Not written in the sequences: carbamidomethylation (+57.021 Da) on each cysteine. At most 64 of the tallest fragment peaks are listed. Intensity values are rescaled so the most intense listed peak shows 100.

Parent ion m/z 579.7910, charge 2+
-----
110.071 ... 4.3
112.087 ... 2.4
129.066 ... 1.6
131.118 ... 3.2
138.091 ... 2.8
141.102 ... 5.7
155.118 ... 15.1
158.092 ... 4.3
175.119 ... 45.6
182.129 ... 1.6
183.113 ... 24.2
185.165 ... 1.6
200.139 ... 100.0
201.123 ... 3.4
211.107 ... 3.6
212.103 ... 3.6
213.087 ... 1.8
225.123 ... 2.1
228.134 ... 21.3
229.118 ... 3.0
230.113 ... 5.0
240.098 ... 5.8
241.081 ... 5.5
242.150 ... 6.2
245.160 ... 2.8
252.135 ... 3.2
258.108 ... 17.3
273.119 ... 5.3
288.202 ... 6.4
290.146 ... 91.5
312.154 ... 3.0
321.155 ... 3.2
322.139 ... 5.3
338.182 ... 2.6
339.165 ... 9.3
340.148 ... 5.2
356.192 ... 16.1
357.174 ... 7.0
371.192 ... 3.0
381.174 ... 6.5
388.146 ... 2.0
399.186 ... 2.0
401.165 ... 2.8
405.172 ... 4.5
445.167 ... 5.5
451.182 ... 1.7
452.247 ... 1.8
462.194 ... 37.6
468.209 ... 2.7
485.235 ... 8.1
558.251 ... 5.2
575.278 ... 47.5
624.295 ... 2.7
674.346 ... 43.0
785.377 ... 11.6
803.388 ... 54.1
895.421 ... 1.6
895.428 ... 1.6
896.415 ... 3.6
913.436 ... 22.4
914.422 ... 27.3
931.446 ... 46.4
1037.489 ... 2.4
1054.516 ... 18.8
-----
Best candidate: NLQEVLGDDR
Chance of being right: 99%
Chemical formula: C47H79N15O19
Theoretical neutral mass: 1157.5677 Da
Intensity explained: 82%
Bonds covered: 8 of 9
From protein: Tyrosine--tRNA ligase (LOC126913064, A0A2H1V1Y3)
Residues: 14-23
Measured neutral mass: 1157.567 Da
Peaks accounted for:
- 200.139: a2
- 290.146: y2
- 803.388: y7
- 575.278: y5
- 931.446: y8
- 175.119: y1
- 674.346: y6
- 462.194: y4
- 914.422: y8-17
- 913.436: y8-18
- 228.134: b2
- 258.108: internal QE
- 356.192: b3
- 785.377: y7-18
- 339.165: b3-17
- 485.235: b4
- 357.174: internal QEV
- 242.150: internal LQ
- 240.098: internal QE-18
- 445.167: y4-17
- 273.119: y2-17
- 558.251: y5-17
- 230.113: internal QE-28
- 405.172: y3
- 158.092: y1-17
- 211.107: b2-17
- 201.123: internal EV-28
- 371.192: internal LQE
- 229.118: internal EV
- 401.165: internal LGDD
- 468.209: b4-17
- 338.182: b3-18
- 112.087: R-17 immonium
- 388.146: y3-17

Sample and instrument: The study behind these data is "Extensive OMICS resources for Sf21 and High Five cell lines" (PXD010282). Species in the dataset: Spodoptera frugiperda and Trichoplusia ni. Conditions of this sample: strain: Sf21; material: cells; extract: tryptic peptides, high pH reversed-phase prefractionated; method: MaxQuant Andromeda peak list, HCD FTMS. Protein cleavage by trypsin. Peaks come from MaxQuant's processed lists, in which most multiply charged fragments are given as 1+.